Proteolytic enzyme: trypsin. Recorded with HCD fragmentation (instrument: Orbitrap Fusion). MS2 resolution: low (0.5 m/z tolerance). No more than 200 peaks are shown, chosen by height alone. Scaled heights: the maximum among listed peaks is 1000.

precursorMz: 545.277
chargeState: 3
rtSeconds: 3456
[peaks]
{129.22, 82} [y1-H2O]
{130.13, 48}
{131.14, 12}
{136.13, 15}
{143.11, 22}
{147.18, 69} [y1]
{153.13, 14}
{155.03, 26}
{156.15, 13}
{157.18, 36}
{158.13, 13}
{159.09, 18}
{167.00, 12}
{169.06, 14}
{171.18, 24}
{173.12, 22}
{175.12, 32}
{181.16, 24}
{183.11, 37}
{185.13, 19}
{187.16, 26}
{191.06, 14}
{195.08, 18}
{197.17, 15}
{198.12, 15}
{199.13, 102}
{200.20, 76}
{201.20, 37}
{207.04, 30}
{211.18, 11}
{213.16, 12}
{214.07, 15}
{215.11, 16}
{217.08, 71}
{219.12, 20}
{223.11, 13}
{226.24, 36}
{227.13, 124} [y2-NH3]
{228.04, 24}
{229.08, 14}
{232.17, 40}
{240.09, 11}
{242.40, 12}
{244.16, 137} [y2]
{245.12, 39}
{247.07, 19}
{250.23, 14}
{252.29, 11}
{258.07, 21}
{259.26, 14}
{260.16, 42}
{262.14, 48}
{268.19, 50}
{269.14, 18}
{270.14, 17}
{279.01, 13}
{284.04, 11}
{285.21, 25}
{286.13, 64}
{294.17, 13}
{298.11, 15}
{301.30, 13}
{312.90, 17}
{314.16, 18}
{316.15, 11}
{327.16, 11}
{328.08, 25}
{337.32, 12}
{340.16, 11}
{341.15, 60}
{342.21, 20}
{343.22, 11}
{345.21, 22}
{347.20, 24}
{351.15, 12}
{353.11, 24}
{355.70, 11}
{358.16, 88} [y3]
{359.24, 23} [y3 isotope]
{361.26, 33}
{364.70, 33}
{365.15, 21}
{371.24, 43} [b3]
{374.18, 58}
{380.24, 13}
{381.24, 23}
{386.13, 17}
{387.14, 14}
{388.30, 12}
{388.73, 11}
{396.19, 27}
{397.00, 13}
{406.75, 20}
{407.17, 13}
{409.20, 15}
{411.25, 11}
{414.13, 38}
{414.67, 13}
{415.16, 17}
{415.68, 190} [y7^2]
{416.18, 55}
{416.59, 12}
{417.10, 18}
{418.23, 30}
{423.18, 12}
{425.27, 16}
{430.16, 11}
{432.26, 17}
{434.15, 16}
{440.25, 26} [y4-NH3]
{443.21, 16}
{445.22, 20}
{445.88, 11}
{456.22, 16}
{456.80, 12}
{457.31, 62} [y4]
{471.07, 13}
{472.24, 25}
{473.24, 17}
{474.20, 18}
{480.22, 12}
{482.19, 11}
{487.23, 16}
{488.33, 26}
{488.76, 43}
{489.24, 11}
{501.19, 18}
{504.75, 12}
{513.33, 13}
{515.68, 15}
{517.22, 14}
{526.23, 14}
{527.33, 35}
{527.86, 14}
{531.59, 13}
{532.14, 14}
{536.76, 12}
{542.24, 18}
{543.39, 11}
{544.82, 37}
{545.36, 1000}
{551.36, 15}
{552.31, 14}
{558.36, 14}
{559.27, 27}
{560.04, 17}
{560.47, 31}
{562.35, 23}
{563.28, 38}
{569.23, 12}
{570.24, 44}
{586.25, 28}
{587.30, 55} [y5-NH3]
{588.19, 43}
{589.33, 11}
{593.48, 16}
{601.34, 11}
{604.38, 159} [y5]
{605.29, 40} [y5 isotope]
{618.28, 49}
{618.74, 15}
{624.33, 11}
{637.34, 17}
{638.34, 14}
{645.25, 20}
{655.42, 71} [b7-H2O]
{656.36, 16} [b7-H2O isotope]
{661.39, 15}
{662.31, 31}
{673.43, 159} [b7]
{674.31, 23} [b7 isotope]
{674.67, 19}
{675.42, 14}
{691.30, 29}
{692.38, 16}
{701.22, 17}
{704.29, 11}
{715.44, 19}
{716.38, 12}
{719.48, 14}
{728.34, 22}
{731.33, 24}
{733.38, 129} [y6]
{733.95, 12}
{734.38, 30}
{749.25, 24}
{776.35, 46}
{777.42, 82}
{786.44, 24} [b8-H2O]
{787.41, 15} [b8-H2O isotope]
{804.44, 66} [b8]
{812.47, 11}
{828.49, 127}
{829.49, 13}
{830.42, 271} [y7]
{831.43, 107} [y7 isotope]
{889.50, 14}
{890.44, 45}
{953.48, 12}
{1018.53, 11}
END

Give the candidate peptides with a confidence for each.
LKETGGSMPEFVNPK
Confidence in the match: 0.99

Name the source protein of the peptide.
UTP-monosaccharide-1-phosphate uridylyltransferase (AB1Y20_004769, A0AB34IZ26), residues 358 to 372 (shared; other genes: 1).

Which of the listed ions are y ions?
y1, y2, y3, y4, y5, y6 and y7.

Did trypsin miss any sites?
1, on the C-terminal side of K2.

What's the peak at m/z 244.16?
At m/z 244.16: y2, corresponding to the last 2 residues (PK), charge 1+.